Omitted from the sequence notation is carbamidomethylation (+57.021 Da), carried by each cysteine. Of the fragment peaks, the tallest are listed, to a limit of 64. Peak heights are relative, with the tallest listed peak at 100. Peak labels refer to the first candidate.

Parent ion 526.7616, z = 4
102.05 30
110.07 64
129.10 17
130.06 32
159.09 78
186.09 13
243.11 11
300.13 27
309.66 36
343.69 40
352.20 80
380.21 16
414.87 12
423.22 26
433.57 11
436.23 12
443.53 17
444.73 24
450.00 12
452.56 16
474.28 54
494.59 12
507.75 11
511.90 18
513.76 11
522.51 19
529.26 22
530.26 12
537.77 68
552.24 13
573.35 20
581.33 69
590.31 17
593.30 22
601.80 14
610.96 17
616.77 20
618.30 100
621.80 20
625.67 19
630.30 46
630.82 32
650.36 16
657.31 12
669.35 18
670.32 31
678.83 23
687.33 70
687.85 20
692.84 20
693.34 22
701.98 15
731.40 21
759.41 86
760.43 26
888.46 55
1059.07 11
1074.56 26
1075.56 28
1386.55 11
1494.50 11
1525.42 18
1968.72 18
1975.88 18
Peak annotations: {"474.28": "y4", "573.35": "y5", "759.41": "y7", "380.21": "y7(2+)", "888.46": "y8", "444.73": "y8(2+)", "537.77": "y9(2+)", "601.80": "y10(2+)", "630.30": "y11(2+)", "687.33": "y12(2+)", "618.30": "b5", "309.66": "b5(2+)", "731.40": "b6", "423.22": "b7(2+)", "129.10": "y1-H2O", "529.26": "y9-NH3(2+)", "593.30": "y10-NH3(2+)", "621.80": "y11-NH3(2+)", "678.83": "y12-NH3(2+)", "692.84": "b12-H2O(2+)", "590.31": "a5", "522.51": "precursor-NH3(4+)", "186.09": "internal GQ", "300.13": "internal NGQ", "102.05": "immonium E", "159.09": "immonium W", "693.34": "b12-H2O(2+) M+1"}
Matches:
* VTRM[Oxidation]NINGQWEGEVNGRK, 99%
Modifications: oxidation on M4
Elemental formula: C87H142N30O29S
Backbone bonds with an ion: 9 of 17
Protein: Crk-like protein (CRKL, P46109)
Organism: Homo sapiens
Stretches of unproven order: V1-N5, G12-E13, N15-K18

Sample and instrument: The specimen is from Homo sapiens. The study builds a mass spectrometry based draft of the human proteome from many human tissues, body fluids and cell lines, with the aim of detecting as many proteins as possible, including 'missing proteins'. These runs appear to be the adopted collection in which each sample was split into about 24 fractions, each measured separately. Digestion of the proteins employed trypsin. Fragment ions were generated by HCD.